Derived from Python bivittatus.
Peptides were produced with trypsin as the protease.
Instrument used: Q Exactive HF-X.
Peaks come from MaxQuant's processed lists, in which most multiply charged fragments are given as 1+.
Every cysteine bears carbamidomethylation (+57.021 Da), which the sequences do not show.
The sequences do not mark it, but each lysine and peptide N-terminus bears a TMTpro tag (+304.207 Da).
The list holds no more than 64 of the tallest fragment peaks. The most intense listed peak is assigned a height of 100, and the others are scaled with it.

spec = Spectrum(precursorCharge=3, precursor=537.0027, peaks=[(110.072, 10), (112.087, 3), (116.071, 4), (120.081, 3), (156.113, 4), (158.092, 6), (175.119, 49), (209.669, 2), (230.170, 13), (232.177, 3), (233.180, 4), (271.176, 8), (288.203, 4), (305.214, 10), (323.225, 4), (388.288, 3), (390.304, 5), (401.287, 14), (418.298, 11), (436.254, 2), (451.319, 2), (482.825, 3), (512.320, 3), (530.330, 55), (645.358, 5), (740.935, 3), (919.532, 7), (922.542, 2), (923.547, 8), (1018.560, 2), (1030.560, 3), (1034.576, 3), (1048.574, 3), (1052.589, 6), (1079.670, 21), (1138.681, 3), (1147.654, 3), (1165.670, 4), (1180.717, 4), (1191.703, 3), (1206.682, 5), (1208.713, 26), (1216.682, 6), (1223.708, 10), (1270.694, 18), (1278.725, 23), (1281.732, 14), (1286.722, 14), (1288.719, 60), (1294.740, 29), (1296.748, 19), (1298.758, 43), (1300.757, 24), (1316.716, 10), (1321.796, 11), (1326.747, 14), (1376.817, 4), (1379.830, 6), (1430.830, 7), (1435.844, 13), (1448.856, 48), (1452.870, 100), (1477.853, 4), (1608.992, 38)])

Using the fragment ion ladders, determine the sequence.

With m/z 537.0027 and charge 3+, the precursor has a neutral mass of 1607.986 Da.

Beginning at water plus a proton (19.018), read the y ions from the C-terminus:
y1 175.119: +156.101 = R
y2 288.203: +113.084 = L/I
y3 401.287: +113.084 = L/I
y4 530.330: +129.043 = E
y5 645.358: +115.028 = D
y7 1191.703: +546.345 = possibly K(+304.21) + N
From the last y ion to the intact peptide (MH+): 417.29 = L/I with the terminal +304.21

b series (read from the N-terminus; start 1.007, a proton):
b1 418.298: +417.291 = L/I with the terminal +304.21
b 1079.670: +661.372 = an open gap
b 1208.713: +129.043 = E
b 1321.796: +113.083 = L/I
From the last b ion to the whole peptide (MH+ - H2O): 269.19 = possibly L/I + R

Putting the steps together: L[546.345 Da]DELLR. This is not a full sequence. Mass does not tell L from I, so L stands for either.

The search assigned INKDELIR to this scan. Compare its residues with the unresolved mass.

Gap 546.345 -> NK[TMTpro] (546.345)
The peptide's calculated mass is 1607.986 Da.

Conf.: 99%
Interpreted peaks:
ion	m/z
R-NH3 immonium	112.09
y1-NH3	158.09
y1	175.12
y2-NH3	271.18
y2	288.20
whole tag	305.21
a1	390.30
y3	401.29
b1	418.30
b3^2+	482.83
y4-H2O	512.32
y4	530.33
y5	645.36
b4	1079.67
a5	1180.72
y7	1191.70
b5	1208.71
b6	1321.80
p	1608.99